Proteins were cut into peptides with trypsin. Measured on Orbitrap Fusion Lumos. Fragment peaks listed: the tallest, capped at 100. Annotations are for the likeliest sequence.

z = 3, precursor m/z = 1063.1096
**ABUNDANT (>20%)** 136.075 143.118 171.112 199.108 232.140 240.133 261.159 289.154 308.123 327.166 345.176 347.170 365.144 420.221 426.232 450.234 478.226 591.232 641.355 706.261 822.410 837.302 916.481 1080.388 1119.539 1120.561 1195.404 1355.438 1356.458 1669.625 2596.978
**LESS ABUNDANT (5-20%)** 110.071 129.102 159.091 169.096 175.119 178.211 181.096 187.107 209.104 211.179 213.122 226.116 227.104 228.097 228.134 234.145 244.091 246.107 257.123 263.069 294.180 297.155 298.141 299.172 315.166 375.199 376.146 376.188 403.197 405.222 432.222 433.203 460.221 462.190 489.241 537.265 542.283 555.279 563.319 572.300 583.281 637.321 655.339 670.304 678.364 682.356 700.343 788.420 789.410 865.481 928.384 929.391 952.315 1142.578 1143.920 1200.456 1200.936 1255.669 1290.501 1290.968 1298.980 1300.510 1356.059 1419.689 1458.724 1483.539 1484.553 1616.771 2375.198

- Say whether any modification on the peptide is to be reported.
  Yes, this peptide has carbamidomethylation on C17.

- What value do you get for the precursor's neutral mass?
  In daltons, 3186.307, from (m/z − 1.00728) × 3.

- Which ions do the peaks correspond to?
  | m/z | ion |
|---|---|
| 175.119 | y1 +R |
| 232.140 | y2 +G |
| 347.170 | y3 +D |
| 462.190 | y4 +D |
| 591.232 | y5 +E |
| 706.261 | y6 +D |
| 837.302 | y7 +M |
| 952.315 | y8 +D |
| 1080.388 | y9 +Q |
| 1195.404 | y10 +D |
| 1355.438 | y11 +C[+57.0215] |
| 1483.539 | y12 +K |
| 1669.625 | y13 +W |
| 2596.978 | y21 |
| 1298.980 | y21^2+ |
| 171.112 | b2 +GI |
| 315.166 | b4 +SG |
| 478.226 | b5 +Y |
| 789.410 | b8 +LPT |
| 1290.501 | y21-17^2+ |
| 240.133 | b3-18 |
| 297.155 | b4-18 |
| 460.221 | b5-18 |
| 143.118 | a2 |
| 450.234 | a5 |
| 308.123 | int. SGY |
| 426.232 | int. PTLN |
| 555.279 | int. PTLNE |
| 670.304 | int. PTLNED |
| 136.075 | immonium Y |
| 159.091 | immonium W |
| 1484.553 | y12 M+1 |

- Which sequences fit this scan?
  GISGYLPTLNEDEEWKC[+57.0215]DQDMDEDDGR
Chance of being right: 99%
Another precursor seems to contribute: VSGTVQQLPAVHHVFQPELPAEPAAYWSK (3+), giving b2 187.107, y2 234.145, b4 345.176, y3 420.221, b6 572.300, y4 583.281, y7 822.410, y10 1119.539, y13 1458.724